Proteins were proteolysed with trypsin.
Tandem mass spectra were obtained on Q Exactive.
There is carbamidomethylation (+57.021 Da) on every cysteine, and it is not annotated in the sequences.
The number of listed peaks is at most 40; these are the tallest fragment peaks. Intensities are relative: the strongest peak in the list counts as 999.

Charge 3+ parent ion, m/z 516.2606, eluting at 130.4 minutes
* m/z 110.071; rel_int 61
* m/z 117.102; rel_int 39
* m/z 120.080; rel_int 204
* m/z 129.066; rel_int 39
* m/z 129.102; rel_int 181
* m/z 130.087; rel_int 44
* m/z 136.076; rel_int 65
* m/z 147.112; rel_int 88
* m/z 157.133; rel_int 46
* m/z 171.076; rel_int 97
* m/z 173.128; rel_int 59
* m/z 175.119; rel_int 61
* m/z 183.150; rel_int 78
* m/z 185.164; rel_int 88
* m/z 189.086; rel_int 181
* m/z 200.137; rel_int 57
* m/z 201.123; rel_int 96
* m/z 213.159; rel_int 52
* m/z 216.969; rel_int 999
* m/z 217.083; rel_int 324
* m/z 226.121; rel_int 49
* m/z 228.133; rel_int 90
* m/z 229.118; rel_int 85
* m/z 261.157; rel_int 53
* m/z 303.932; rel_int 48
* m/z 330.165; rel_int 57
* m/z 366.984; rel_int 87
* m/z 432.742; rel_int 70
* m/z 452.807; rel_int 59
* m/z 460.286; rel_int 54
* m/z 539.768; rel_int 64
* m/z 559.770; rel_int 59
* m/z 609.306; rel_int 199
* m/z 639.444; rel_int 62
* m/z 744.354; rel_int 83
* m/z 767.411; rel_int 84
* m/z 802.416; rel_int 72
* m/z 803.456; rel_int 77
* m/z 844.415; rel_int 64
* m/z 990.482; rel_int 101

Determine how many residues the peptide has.
13 residues in total.

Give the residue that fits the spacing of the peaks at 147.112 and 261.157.
It works out to 114.045, which fits asparagine (N) (residue mass 114.043).

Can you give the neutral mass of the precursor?
The m/z less the proton mass (1.00728), all multiplied by 3, is 1545.760 Da.

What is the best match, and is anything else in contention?
TDIVQFVHTNMNK
Reliability: 99%
Alternatives: none

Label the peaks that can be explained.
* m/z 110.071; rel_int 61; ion immonium H
* m/z 117.102; rel_int 39; ion ?
* m/z 120.080; rel_int 204; ion immonium F
* m/z 129.066; rel_int 39; ion ?
* m/z 129.102; rel_int 181; ion y1-H2O
* m/z 130.087; rel_int 44; ion y1-NH3
* m/z 136.076; rel_int 65; ion ?
* m/z 147.112; rel_int 88; ion y1
* m/z 157.133; rel_int 46; ion ?
* m/z 171.076; rel_int 97; ion ?
* m/z 173.128; rel_int 59; ion ?
* m/z 175.119; rel_int 61; ion ?
* m/z 183.150; rel_int 78; ion ?
* m/z 185.164; rel_int 88; ion ?
* m/z 189.086; rel_int 181; ion a2
* m/z 200.137; rel_int 57; ion ?
* m/z 201.123; rel_int 96; ion ?
* m/z 213.159; rel_int 52; ion ?
* m/z 216.969; rel_int 999; ion ?
* m/z 217.083; rel_int 324; ion b2
* m/z 226.121; rel_int 49; ion ?
* m/z 228.133; rel_int 90; ion ?
* m/z 229.118; rel_int 85; ion ?
* m/z 261.157; rel_int 53; ion y2
* m/z 303.932; rel_int 48; ion ?
* m/z 330.165; rel_int 57; ion b3
* m/z 366.984; rel_int 87; ion ?
* m/z 432.742; rel_int 70; ion ?
* m/z 452.807; rel_int 59; ion ?
* m/z 460.286; rel_int 54; ion ?
* m/z 539.768; rel_int 64; ion ?
* m/z 559.770; rel_int 59; ion y9++
* m/z 609.306; rel_int 199; ion y10++
* m/z 639.444; rel_int 62; ion ?
* m/z 744.354; rel_int 83; ion y6
* m/z 767.411; rel_int 84; ion ?
* m/z 802.416; rel_int 72; ion ?
* m/z 803.456; rel_int 77; ion ?
* m/z 844.415; rel_int 64; ion ?
* m/z 990.482; rel_int 101; ion y8